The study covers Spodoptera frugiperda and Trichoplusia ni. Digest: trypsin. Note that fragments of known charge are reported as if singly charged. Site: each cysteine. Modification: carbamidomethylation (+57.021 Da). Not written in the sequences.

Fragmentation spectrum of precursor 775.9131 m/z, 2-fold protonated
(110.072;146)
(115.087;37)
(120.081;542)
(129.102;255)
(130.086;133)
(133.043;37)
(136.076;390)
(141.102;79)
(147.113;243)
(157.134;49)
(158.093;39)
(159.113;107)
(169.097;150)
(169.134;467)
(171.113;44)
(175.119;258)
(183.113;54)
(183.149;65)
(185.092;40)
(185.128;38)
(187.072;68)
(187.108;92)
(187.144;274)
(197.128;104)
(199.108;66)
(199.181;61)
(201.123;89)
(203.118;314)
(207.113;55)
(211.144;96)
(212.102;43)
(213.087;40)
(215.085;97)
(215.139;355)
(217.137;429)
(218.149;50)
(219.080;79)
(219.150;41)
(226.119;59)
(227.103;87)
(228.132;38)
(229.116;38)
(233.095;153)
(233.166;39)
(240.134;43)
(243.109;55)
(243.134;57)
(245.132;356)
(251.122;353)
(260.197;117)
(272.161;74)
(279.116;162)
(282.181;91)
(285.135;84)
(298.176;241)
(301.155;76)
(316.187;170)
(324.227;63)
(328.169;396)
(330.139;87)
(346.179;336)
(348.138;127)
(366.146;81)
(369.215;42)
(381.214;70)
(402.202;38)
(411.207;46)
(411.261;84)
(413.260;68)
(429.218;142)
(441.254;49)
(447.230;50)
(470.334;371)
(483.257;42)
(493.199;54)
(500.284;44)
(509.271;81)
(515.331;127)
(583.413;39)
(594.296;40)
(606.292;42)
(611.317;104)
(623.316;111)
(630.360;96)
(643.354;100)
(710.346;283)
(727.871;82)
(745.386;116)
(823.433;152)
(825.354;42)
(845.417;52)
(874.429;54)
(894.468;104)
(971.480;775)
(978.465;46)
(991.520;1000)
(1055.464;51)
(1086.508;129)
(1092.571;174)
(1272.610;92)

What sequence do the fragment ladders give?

The precursor at m/z 775.9131, charge 2+, has a neutral mass of 1549.812 Da.

Take water plus a proton (19.018) as the start and read the y series from the C-terminus:
y1 147.113: +128.095 = K
y2 218.149: +71.036 = A
y3 381.214: +163.065 = Y
y4 509.271: +128.057 = Q
y5 623.316: +114.045 = N
y6 710.346: +87.030 = S
y7 823.433: +113.087 = L/I
y8 894.468: +71.035 = A
y9 991.520: +97.052 = P
y10 1092.571: +101.051 = T
Remainder from the last y ion to MH+: 458.25 = an unassigned stretch

For the b series, read from the N-terminus and start from a proton (1.007):
b2 245.132: +244.125 = a gap consistent with F + P, or L/I + M
b3 346.179: +101.047 = T

Joining the ladders at b 346.179 and y 1092.571: 113.08 = L/I

Reading, N- to C-terminus: <gap 244.125>TLTPALSNQYAK (unresolved stretches are given as masses). Leu and Ile weigh the same, so both are written L.

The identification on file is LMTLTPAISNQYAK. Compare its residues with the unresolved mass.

LM accounts for the 244.125 gap (calc. 244.125).
Peptide mass: 1549.817 Da (calculated).

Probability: 99%
Identified fragments: y1-H2O+ at 129.102, y1-NH3+ at 130.086, immonium Y at 136.076, y1+ at 147.113, y2-NH3+ at 201.123, a2+ at 217.137, y2+ at 218.149, b2+ at 245.132, AIS internal at 272.161, PAI internal at 282.181, TLT-H2O internal at 298.176, TLT internal at 316.187, b3-H2O+ at 328.169, SNQ internal at 330.139, b3+ at 346.179, PAIS internal at 369.215, y3+ at 381.214, b4-H2O+ at 441.254, MTLT internal at 447.230, PAISN internal at 483.257, y4+ at 509.271, y5-NH3+ at 606.292, PAISNQ internal at 611.317, y5+ at 623.316, y6+ at 710.346, y7+ at 823.433, y8+ at 894.468, y9+ at 991.520, y10+ at 1092.571